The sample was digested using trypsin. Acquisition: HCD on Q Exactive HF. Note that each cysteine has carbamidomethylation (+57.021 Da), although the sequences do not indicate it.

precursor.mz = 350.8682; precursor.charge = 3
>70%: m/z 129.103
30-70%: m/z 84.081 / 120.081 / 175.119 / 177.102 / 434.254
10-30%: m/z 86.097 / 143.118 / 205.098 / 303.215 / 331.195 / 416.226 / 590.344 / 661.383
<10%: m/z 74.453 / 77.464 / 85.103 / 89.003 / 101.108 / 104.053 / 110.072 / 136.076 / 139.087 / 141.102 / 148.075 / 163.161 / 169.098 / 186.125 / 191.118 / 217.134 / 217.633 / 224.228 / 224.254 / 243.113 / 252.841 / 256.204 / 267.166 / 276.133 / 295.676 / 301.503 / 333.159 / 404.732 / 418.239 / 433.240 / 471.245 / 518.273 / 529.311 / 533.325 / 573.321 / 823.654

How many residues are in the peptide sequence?
10 residues long.

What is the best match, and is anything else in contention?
{"GKGFAGVMKR": "high, 99%"}

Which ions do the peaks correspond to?
imm. K-NH3 = 84.081; imm. K = 101.108; imm. M = 104.053; imm. F = 120.081; b2-NH3 = 169.098; y1 = 175.119; internal GF-CO = 177.102; b2 = 186.125; internal GF = 205.098; y3 2+ = 217.633; y4 2+ = 267.166; internal GFA = 276.133; y5 2+ = 295.676; y2 = 303.215; y6 2+ = 331.195; internal GFAG = 333.159; y7 2+ = 404.732; y8 2+ = 433.240; y3 = 434.254; b6 = 518.273; y4 = 533.325; y5-NH3 = 573.321; y5 = 590.344; y6 = 661.383